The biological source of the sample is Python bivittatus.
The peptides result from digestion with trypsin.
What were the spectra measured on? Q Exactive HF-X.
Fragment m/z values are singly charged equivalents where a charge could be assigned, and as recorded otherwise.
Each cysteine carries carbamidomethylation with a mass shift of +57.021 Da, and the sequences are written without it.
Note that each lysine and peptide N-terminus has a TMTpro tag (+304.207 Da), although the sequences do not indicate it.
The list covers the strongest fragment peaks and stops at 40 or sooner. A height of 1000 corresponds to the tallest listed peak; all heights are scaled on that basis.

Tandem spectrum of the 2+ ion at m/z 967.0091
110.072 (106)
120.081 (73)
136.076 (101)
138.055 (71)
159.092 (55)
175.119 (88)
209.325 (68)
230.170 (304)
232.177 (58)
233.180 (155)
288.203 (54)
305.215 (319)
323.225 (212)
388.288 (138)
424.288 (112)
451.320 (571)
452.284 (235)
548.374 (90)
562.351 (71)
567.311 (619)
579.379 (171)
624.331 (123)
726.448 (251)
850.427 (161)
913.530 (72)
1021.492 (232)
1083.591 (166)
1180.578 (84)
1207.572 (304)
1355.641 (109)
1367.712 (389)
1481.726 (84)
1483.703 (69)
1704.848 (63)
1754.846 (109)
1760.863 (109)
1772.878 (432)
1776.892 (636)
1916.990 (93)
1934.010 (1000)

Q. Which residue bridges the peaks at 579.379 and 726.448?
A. Observed difference: 147.069. Matching residue: phenylalanine (F). Residue mass: 147.068.

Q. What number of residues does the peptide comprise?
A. Residues: 11.

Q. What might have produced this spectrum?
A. {"FDGPEGNWFQK": "high, 99%"}

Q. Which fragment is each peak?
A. 120.08 Imm-F; 159.09 Imm-W; 305.22 intact tag; 424.29 a1; 451.32 y1; 452.28 b1; 562.35 y2-NH3; 567.31 b2; 579.38 y2; 624.33 b3; 726.45 y3; 850.43 b5; 1021.49 b7; 1083.59 y6; 1207.57 b8; 1481.73 y10

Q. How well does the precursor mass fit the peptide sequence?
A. The deviation from the calculated m/z of 967.0086 is +0.5 ppm.